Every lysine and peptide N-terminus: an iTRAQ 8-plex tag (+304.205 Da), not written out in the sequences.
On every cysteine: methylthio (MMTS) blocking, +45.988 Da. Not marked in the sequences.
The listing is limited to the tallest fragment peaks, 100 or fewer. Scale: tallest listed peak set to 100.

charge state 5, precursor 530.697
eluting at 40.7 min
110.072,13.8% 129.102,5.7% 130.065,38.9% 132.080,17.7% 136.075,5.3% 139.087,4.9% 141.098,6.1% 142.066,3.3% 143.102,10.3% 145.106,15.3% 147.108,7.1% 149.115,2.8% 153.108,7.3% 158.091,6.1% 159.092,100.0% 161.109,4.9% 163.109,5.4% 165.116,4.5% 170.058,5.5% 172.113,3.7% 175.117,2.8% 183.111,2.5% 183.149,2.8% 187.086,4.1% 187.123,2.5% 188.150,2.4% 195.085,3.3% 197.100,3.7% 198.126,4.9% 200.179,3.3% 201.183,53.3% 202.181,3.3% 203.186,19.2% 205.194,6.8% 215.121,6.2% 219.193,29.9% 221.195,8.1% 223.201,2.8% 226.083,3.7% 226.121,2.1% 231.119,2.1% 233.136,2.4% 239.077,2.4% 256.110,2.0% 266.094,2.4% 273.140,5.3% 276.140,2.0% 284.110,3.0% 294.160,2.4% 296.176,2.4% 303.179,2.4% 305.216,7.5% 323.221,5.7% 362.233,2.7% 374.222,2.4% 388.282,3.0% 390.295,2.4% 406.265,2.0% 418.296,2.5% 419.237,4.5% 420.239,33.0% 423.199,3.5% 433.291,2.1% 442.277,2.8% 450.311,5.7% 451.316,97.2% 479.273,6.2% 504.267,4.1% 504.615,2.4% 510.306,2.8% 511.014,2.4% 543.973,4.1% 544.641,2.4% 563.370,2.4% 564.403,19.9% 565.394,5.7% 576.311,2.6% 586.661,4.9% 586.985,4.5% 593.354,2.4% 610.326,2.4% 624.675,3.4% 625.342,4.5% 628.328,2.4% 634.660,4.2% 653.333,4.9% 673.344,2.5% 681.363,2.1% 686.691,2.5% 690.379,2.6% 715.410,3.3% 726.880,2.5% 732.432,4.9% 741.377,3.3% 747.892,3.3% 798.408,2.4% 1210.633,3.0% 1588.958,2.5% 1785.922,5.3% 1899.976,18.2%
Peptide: DVGRPQPGRENFQNWLK
Match probability: 0.99
Mods: only the fixed ones; Chemical formula: C104[13C]14H185N35[15N]2O32; Theoretical neutral mass: 2648.4397 Da; Cleavages seen: 8 of 16; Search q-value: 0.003; Protein: Transgelin-2 (TAGLN2, P37802); Position in protein: 41-57; Measured neutral mass: 2648.449 Da; Order not shown by the fragments: V2-R4, P5-Q6, P7-N11, F12-Q13
Interpreted peaks:
y1 451.316
y2 564.403
b1 420.239
b4 732.432
b6++ 479.273
b11+++ 504.267
b13 1785.922
b14 1899.976
b4-NH3 715.410
b10-NH3++ 690.379
immonium W 159.092

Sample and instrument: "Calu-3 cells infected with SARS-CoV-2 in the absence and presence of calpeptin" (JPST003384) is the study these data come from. This one is from Homo sapiens. Conditions of this sample: strain: Calu-3; material: cells. For digestion, trypsin was used. Data acquired on TripleTOF 5600.